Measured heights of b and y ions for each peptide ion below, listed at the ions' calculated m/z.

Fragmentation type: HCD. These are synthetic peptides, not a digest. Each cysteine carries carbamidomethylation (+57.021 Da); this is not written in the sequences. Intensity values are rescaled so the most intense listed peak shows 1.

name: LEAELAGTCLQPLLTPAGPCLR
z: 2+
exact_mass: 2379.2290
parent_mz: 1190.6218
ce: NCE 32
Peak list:
1194.6664 -> 1.000 y(11)
770.3978 -> 0.673 y(7)
871.4454 -> 0.348 y(8)
1322.7250 -> 0.234 y(12)
1753.9088 -> 0.174 y(16)
314.1711 -> 0.151 b(3)
1595.8396 -> 0.138 y(14)
443.2137 -> 0.136 b(4)
1435.8090 -> 0.128 y(13)
984.5295 -> 0.124 y(9)
243.1339 -> 0.109 b(2)
602.3079 -> 0.088 y(5)
1824.9459 -> 0.085 y(17)
1696.8873 -> 0.057 y(15)
545.2864 -> 0.049 y(4)
785.4039 -> 0.043 b(8)
627.3348 -> 0.041 b(6)
945.4346 -> 0.040 b(9)
556.2977 -> 0.038 b(5)
1186.5773 -> 0.038 b(11)
1097.6135 -> 0.036 y(10)
1058.5187 -> 0.029 b(10)
684.3563 -> 0.029 b(7)
175.1190 -> 0.027 y(1)
673.3450 -> 0.022 y(6)
1938.0299 -> 0.017 y(18)
288.2030 -> 0.013 y(2)
1396.7141 -> 0.012 b(13)

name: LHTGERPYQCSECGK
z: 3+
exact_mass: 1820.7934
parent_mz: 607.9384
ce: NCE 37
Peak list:
251.1503 -> 1.000 b(2)
786.3325 -> 0.935 y(13)^2+
364.1649 -> 0.484 y(3)
735.8087 -> 0.360 y(12)^2+
204.1343 -> 0.318 y(2)
147.1128 -> 0.152 y(1)
1128.4448 -> 0.117 y(9)
740.2702 -> 0.117 y(6)
580.2396 -> 0.092 y(5)
642.7766 -> 0.064 y(10)^2+
493.2075 -> 0.058 y(4)
352.1979 -> 0.051 b(3)
707.2979 -> 0.021 y(11)^2+
854.8619 -> 0.021 y(14)^2+
868.3287 -> 0.019 y(7)
564.7261 -> 0.018 y(9)^2+
1031.3921 -> 0.013 y(8)
541.7725 -> 0.013 b(9)^2+
538.2620 -> 0.012 b(5)
729.8251 -> 0.011 b(12)^2+

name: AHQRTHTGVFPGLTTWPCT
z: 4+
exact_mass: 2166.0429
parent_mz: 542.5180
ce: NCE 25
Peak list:
645.3286 -> 1.000 b(12)^2+
568.2914 -> 0.408 b(10)^2+
377.1489 -> 0.407 y(3)
701.8705 -> 0.294 b(13)^2+
494.7572 -> 0.198 b(9)^2+
120.0655 -> 0.175 y(1)
802.9182 -> 0.107 b(15)^2+
563.2283 -> 0.097 y(4)
1135.5756 -> 0.046 b(10)
752.3944 -> 0.046 b(14)^2+
895.9579 -> 0.043 b(16)^2+
493.2630 -> 0.039 b(4)
683.3355 -> 0.038 b(18)^3+
280.0962 -> 0.036 y(2)
445.2230 -> 0.033 b(8)^2+
430.5548 -> 0.030 b(12)^3+
501.9320 -> 0.027 b(14)^3+
209.1033 -> 0.022 b(2)

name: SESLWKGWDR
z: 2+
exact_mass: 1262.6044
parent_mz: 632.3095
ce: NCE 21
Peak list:
524.2722 -> 1.000 y(8)^2+
533.2466 -> 0.585 y(4)
661.3416 -> 0.400 y(5)
847.4210 -> 0.383 y(6)
175.1190 -> 0.347 y(1)
1089.5000 -> 0.202 b(9)
603.2773 -> 0.188 b(5)
304.1139 -> 0.151 b(3)
217.0819 -> 0.135 b(2)
1047.5370 -> 0.135 y(8)
417.1980 -> 0.131 b(4)
480.7561 -> 0.094 y(7)^2+
588.7935 -> 0.057 y(9)^2+
290.1459 -> 0.053 y(2)
960.5050 -> 0.053 y(7)
476.2252 -> 0.049 y(3)
731.3723 -> 0.041 b(6)
424.2141 -> 0.040 y(6)^2+

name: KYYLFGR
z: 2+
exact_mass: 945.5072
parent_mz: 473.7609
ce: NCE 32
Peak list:
655.3562 -> 1.000 y(5)
818.4196 -> 0.825 y(6)
492.2929 -> 0.270 y(4)
379.2088 -> 0.155 y(3)
175.1190 -> 0.062 y(1)
292.1656 -> 0.058 b(2)
232.1404 -> 0.039 y(2)
455.2289 -> 0.023 b(3)
568.3130 -> 0.011 b(4)
772.4028 -> 0.005 b(6)
715.3813 -> 0.002 b(5)
409.7134 -> 0.002 y(6)^2+
328.1818 -> 0.002 y(5)^2+

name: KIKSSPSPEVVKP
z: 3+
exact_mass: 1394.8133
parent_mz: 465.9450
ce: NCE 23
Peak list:
334.7025 -> 1.000 y(6)^2+
116.0706 -> 0.596 y(1)
640.8823 -> 0.466 b(12)^2+
364.7187 -> 0.433 b(7)^2+
668.3978 -> 0.431 y(6)
576.8348 -> 0.297 b(11)^2+
728.4301 -> 0.294 b(7)
527.3006 -> 0.258 b(10)^2+
477.7664 -> 0.119 b(9)^2+
634.3665 -> 0.118 y(12)^2+
1152.6624 -> 0.114 b(11)
426.7449 -> 0.101 y(8)^2+
571.3450 -> 0.091 y(5)
442.3024 -> 0.085 y(4)
244.1656 -> 0.076 y(2)
577.8244 -> 0.073 y(11)^2+
544.3453 -> 0.068 b(5)
1053.5939 -> 0.059 b(10)
321.2027 -> 0.058 b(6)^2+
413.2451 -> 0.052 b(8)^2+
755.4298 -> 0.047 y(7)
242.1863 -> 0.034 b(2)
343.2340 -> 0.032 y(3)
954.5255 -> 0.022 b(9)
378.2185 -> 0.018 y(7)^2+
272.6763 -> 0.013 b(5)^2+
370.2813 -> 0.011 b(3)